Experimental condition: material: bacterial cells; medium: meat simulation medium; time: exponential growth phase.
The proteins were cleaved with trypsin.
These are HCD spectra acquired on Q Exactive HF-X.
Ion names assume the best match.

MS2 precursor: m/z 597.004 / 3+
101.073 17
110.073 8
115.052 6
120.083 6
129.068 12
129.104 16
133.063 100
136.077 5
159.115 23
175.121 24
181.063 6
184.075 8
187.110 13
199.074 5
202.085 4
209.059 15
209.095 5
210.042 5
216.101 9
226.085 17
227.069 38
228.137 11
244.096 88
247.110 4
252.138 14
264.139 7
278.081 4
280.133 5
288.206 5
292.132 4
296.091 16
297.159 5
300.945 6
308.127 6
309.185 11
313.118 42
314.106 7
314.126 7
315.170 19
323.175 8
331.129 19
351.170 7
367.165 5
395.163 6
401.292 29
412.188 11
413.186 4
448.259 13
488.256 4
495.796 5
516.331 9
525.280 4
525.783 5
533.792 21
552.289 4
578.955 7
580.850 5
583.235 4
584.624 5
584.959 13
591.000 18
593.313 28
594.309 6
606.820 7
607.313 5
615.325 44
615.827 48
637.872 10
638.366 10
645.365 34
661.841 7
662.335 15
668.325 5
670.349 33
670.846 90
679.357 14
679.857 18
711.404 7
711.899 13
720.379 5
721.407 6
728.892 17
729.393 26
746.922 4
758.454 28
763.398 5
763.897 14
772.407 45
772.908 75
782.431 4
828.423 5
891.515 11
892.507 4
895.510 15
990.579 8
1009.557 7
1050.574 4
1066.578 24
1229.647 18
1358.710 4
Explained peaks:
y1: 175.121
y5: 593.313
y6: 721.407
y8: 891.515
y9: 990.579
y9++: 495.796
y11++: 580.850
y12++: 637.872
y13++: 711.404
y14++: 746.922
b3: 297.159
b2-NH3: 209.095
b3-NH3: 280.133
b4-NH3: 351.170
b7-H2O: 668.325
b11-H2O: 1050.574
b13-H2O++: 638.366
a1: 101.073
parent-H2O+++: 591.000
imm. F: 120.083
imm. Y: 136.077
Proposed sequence: QPAAFNGIVGLKPTYGR [probable]
Mods: none | Molecular formula: C82H129N23O22 | Theoretical neutral mass: 1787.9683 Da | Share of listed intensity explained: 13% | Cleavages seen: 9 of 16 | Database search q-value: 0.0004 | Precursor neutral mass: 1787.990 Da
Probably mixed in: DQSVQYGNHIEDLIR (3+, m/z 596.30): b2 244.096, y2 288.206, b3 331.129, y3 401.292, y5 645.365, y6 758.454, y7 895.510, y8 1009.557, y9 1066.578, y10 1229.647